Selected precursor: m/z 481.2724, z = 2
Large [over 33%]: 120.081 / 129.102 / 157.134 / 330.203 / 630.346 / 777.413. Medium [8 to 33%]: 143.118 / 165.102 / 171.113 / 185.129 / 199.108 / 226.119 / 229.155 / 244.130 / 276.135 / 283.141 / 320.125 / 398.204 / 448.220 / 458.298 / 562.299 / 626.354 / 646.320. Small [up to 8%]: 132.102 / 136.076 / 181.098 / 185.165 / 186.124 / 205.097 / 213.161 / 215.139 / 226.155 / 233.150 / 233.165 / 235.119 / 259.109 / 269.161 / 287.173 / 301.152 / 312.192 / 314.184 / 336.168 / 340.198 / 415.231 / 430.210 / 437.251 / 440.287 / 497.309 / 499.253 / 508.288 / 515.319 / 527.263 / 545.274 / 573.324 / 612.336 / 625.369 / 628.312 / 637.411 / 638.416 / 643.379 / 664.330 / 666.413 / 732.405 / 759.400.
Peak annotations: 120.081 -> Imm-F, 132.102 -> y1, 157.134 -> a2, 171.113 -> internal PT-CO, 181.098 -> internal PT-H2O, 185.129 -> b2, 199.108 -> internal PT, 205.097 -> internal FG, 215.139 -> y2-H2O, 226.155 -> internal KP, 233.150 -> y2, 244.130 -> internal DK, 301.152 -> internal GDK, 312.192 -> y3-H2O, 314.184 -> b3-H2O, 320.125 -> internal FGD, 330.203 -> y3, 398.204 -> internal GDKP, 440.287 -> y4-H2O, 448.220 -> internal FGDK, 458.298 -> y4, 573.324 -> y5, 612.336 -> y6-H2O, 630.346 -> y6, 759.400 -> y7-H2O, 777.413 -> y7
Suggested sequence: ALFGDKPTI (99%)
PTMs: none | Molecular formula: C45H72N10O13 | Precursor mass error: +2.3 ppm | Matched intensity: 61% | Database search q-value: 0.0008 | Protein match: DEP domain-containing protein 1A (DEPDC1, Q5TB30) | Species: Homo sapiens

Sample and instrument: Biological source: Homo sapiens. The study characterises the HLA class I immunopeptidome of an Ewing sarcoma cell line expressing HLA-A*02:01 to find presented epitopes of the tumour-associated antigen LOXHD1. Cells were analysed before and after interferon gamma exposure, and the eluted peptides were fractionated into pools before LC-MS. Sample conditions: run type: fraction series; strain: SK-N-MC expressing HLA-A*02:01; material: cells; health: Ewing sarcoma; treatment: untreated; extract: HLA class I peptides (bb7.2 immunoprecipitation); fraction: 1. Protease treatment was omitted before the peptides were measured. The mass spectrometer was Orbitrap Fusion.